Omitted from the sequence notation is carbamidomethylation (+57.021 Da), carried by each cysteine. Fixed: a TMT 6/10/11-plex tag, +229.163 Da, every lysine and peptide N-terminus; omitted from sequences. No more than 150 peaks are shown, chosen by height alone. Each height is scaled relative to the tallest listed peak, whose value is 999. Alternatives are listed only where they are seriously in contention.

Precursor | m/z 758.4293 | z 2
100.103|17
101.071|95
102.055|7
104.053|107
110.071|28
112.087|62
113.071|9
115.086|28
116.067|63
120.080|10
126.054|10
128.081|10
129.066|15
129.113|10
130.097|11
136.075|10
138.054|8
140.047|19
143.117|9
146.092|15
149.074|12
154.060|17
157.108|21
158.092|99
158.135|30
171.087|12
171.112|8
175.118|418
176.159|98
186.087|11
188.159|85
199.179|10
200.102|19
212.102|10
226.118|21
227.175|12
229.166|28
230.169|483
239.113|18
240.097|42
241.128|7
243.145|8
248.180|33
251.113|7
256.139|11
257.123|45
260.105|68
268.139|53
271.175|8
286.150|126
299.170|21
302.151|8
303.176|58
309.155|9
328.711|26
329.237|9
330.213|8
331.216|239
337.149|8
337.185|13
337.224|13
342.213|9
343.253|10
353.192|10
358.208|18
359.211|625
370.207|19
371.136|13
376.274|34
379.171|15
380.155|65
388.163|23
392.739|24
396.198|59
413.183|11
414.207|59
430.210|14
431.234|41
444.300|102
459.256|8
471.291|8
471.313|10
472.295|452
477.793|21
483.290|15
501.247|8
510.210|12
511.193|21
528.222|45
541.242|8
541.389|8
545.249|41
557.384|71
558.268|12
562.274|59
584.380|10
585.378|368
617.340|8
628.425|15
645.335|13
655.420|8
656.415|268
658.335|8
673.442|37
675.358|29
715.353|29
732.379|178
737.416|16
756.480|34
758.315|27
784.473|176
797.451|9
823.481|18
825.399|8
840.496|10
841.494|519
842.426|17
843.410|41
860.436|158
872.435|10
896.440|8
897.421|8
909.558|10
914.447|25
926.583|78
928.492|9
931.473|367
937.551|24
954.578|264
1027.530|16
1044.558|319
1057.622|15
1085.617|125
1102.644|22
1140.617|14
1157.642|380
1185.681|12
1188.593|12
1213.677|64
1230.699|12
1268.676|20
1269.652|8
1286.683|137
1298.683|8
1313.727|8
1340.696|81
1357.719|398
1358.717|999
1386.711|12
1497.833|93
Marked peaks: b1 359.211 | b6 841.494 | intact tag 230.169 | b2 472.295 | y1 175.118 | y10 1157.642 | b3 585.378 | y8 931.473 | y9 1044.558 | b4 656.415 | b7 954.578 | a1 331.216 | y6 732.379 | b5 784.473 | y7 860.436 | y2-NH3 286.150 | b8 1085.617 | imm(M) 104.053 | a2 444.300 | y1-NH3 158.092 | imm(Q) 101.071 | a7 926.583 | a3 557.384 | internal MQ 260.105 | b9 1213.677 | imm(R-NH3) 112.087 | y4 562.274 | y3-NH3 414.207 | y2 303.176 | internal QQ 257.123 | y4-NH3 545.249 | y3 431.234 | y7-NH3 843.410 | a5 756.480 | y6-NH3 715.353 | y5 675.358 | y8-NH3 914.447 | b7-NH3 937.551 | internal MQQ 388.163 | y1-H2O 157.108 | internal QGL 299.170 | internal AQ 200.102 | internal LAQG 370.207 | b6-H2O 823.481 | y9-NH3 1027.530 | a8 1057.622 | a4 628.425 | y10-NH3 1140.617 | internal QGLM 430.210 | internal LL 227.175 | a9 1185.681 | internal QG 186.087 | imm(R) 129.113 | internal LL-CO 199.179 | internal GL-CO 143.117 | y5-NH3 658.335 | internal LMQQ 501.247 | internal GLM 302.151 | internal GL 171.112 | imm(E) 102.055
Possible sequences:
  ELLAQGLMQQR: near certain
Elemental formula: C62[13C]4H115N18[15N]O19S
Theoretical neutral mass: 1514.8442 Da
Backbone bonds with an ion: 10 of 10
Order not shown by the fragments: none

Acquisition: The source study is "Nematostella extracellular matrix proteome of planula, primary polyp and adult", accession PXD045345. The sample originates from Nematostella vectensis. Digestion of the proteins employed trypsin. Acquisition instrument: Q Exactive.